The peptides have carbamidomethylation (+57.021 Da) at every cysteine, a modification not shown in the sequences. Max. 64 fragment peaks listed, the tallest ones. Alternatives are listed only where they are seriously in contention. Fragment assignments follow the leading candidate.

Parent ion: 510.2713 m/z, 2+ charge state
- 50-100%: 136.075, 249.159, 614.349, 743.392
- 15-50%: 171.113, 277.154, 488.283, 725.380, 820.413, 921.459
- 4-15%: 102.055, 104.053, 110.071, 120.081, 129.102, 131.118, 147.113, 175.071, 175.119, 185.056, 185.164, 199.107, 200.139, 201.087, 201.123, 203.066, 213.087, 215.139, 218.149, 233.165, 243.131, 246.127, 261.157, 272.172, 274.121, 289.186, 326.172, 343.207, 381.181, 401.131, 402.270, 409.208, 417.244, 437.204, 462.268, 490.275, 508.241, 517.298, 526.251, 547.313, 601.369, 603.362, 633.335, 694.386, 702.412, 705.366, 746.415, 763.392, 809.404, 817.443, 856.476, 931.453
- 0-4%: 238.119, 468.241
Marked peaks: 147.113 (y1), 218.149 (y2), 289.186 (y3), 402.270 (y4), 517.298 (y5), 614.349 (y6), 743.392 (y7), 856.476 (y8), 277.154 (b2), 129.102 (y1-H2O), 200.139 (y2-H2O), 201.123 (y2-NH3), 725.380 (y7-H2O), 249.159 (a2), 213.087 (int. PD), 215.139 (int. IE-CO), 243.131 (int. IE), 326.172 (int. PDL), 468.241 (int. PDLAA), 102.055 (imm E), 136.075 (imm Y)
Rank 1: YIEPDLAAK (99%)
Formula: C47H74N10O15
Calculated monoisotopic mass: 1018.5335 Da
Error: -5.4 ppm
Observed mass: 1018.528 Da
Order not fixed by the main ion series: none
Probably mixed in: DSDTLALER [z=2] - 175.119 (y1), 203.066 (b2), 417.244 (y3), 488.283 (y4), 601.369 (y5), 702.412 (y6), 817.443 (y7)

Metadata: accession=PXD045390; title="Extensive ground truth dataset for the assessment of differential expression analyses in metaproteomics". Proteins were cut into peptides with trypsin. The instrument was Orbitrap Exploris 480, and the fragmentation method was HCD.